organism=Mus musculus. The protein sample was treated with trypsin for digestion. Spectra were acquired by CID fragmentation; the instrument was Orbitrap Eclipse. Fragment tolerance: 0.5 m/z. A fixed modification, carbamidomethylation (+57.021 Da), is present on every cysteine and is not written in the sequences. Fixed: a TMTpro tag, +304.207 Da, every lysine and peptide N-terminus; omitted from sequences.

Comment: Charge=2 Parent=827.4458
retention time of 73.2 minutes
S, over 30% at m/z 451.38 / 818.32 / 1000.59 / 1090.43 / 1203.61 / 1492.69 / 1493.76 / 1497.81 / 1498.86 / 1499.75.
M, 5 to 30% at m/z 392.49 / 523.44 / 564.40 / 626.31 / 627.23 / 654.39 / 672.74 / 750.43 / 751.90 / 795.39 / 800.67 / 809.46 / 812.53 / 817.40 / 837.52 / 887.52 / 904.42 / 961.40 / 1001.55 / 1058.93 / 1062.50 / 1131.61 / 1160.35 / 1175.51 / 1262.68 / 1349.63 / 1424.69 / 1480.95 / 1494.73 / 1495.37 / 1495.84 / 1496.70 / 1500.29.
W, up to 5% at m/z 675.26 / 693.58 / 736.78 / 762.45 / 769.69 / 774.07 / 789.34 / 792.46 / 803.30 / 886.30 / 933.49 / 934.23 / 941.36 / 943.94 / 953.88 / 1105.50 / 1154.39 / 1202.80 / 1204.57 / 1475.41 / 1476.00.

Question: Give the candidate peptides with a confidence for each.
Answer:
- SMMYSGELK, probability 0.98

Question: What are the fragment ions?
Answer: 451.38 y_1 | 523.44 b_2 | 564.40 y_2 | 626.31 a_3 | 654.39 b_3 | 693.58 y_3 | 750.43 y_4 | 789.34 a_4 | 817.40 b_4 | 818.32 precursor-H2O++ | 837.52 y_5 | 904.42 b_5 | 933.49 a_6 | 961.40 b_6 | 1000.59 y_6 | 1001.55 y_6 isotope | 1062.50 a_7 | 1090.43 b_7 | 1131.61 y_7 | 1175.51 a_8 | 1203.61 b_8 | 1204.57 b_8 isotope | 1262.68 y_8